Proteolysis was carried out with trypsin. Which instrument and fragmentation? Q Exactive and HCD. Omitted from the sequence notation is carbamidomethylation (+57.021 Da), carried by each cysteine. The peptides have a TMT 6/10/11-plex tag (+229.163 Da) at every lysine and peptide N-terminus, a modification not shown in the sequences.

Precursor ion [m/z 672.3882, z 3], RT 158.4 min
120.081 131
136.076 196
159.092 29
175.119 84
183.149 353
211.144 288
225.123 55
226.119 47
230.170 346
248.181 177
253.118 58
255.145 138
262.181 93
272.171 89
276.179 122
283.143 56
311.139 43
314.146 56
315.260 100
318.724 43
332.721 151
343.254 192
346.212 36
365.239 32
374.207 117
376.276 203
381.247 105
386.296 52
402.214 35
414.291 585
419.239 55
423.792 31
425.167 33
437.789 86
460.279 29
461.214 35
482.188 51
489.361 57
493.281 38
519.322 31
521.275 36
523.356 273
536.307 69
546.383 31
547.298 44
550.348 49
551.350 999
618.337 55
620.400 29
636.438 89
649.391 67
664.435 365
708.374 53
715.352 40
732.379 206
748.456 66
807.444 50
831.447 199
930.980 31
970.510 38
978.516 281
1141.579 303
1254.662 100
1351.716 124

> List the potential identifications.
IAHIPLYFVNAQFPR (almost certain)

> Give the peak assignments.
120.081 is imm F | 136.076 is imm Y | 175.119 is y1 | 183.149 is int(IP-CO) | 211.144 is int(IP) | 230.170 is intact tag | 255.145 is y2-NH3 | 272.171 is y2 | 276.179 is b3++ | 283.143 is int(YF-CO) | 311.139 is int(YF) | 314.146 is int(NAQ) | 315.260 is a1 | 332.721 is b4++ | 343.254 is b1 | 374.207 is int(PLY) | 381.247 is b5++ | 386.296 is a2 | 402.214 is y3-NH3 | 414.291 is b2 | 419.239 is y3 | 437.789 is b6++ | 461.214 is int(NAQF) | 519.322 is b7++ | 521.275 is int(PLYF) | 523.356 is a3 | 547.298 is y4 | 551.350 is b3 | 618.337 is y5 | 636.438 is a4 | 664.435 is b4 | 715.352 is y6-NH3 | 732.379 is y6 | 831.447 is y7 | 978.516 is y8 | 1141.579 is y9 | 1254.662 is y10 | 1351.716 is y11